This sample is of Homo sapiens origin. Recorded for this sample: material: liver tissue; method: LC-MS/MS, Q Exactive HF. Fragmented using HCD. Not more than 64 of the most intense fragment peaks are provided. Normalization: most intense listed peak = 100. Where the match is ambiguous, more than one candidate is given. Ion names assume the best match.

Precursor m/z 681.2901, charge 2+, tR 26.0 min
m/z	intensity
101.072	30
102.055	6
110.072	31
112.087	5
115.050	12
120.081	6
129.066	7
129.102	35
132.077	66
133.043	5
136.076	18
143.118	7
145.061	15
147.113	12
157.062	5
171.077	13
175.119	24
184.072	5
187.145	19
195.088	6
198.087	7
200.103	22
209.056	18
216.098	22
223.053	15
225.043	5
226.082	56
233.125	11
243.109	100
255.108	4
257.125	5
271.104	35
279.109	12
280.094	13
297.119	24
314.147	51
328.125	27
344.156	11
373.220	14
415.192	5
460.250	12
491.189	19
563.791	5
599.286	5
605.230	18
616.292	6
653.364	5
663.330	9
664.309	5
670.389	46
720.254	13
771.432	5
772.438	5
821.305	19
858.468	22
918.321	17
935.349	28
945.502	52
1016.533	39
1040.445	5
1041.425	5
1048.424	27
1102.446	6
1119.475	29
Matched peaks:
  271.104 y2
  328.125 y3
  491.189 y4
  605.230 y5
  720.254 y6
  821.305 y7
  935.349 y8
  1048.424 y9
  1119.475 y10
  243.109 b2
  314.147 b3
  918.321 y8-NH3
  1102.446 y10-NH3
  226.082 b2-NH3
  297.119 b3-NH3
  195.088 int. GH
  198.087 int. NT-H2O
  200.103 int. QA
  216.098 int. NT
  101.072 Imm-Q
  110.072 Imm-H
  136.076 Imm-Y
Ranking:
1) NQALNTDNYGHD (high)
Modifications: none; Chemical formula: C55H80N18O23; From protein: Spectrin alpha chain, non-erythrocytic 1 (SPTAN1, Q13813); Organism: Homo sapiens; Precursor neutral mass: 1360.566 Da; Residues whose order the peaks leave open: N1-Q2, H11-D12